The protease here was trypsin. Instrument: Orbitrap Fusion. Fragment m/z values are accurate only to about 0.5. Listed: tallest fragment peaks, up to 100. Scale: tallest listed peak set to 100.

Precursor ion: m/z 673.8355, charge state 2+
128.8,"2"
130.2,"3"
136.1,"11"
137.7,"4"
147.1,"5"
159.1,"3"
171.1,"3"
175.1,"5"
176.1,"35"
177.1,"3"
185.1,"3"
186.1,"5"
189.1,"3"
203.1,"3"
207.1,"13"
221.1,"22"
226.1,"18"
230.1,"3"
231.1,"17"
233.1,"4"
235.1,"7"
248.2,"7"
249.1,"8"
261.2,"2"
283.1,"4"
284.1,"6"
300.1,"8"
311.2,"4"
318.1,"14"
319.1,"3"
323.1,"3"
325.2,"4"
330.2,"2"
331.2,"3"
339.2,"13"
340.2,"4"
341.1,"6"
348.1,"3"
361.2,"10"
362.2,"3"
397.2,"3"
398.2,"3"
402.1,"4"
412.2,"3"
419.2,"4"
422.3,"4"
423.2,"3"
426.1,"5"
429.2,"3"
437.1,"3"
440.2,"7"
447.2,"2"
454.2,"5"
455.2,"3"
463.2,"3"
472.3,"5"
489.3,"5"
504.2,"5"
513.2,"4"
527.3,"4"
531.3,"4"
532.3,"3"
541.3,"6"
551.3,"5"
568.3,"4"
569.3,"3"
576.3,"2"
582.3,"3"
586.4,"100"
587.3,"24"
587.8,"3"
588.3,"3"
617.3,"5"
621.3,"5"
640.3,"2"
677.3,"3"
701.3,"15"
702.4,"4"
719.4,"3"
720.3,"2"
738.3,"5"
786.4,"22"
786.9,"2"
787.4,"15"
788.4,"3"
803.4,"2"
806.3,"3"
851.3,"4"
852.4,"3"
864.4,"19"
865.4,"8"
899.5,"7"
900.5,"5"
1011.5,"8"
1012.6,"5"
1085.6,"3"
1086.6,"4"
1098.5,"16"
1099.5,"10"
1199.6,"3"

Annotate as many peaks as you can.
y1+ = 147.1, y2+ = 248.2, y3+ = 361.2, y4+ = 489.3, y5+ = 586.4, y6+ = 701.3, y7+ = 864.4, y8+ = 1011.5, y9+ = 1098.5, y10+ = 1199.6, b2+ = 249.1, y4-NH3+ = 472.3, y5-H2O+ = 568.3, b3-H2O+ = 318.1, a2+ = 221.1, y2-NH3+ or b2-H2O+ = 231.1, imm. Y = 136.1, y3+ M+1 = 362.2, y5+ M+1 = 587.3, y6+ M+1 = 702.4, y7+ M+1 = 865.4, y8+ M+1 = 1012.6

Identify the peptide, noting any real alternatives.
{"FTSFYDPQITK": "99%"}

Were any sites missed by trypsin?
None were missed.

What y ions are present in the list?
y1, y2, y3, y4, y5, y6, y7, y8, y9 and y10.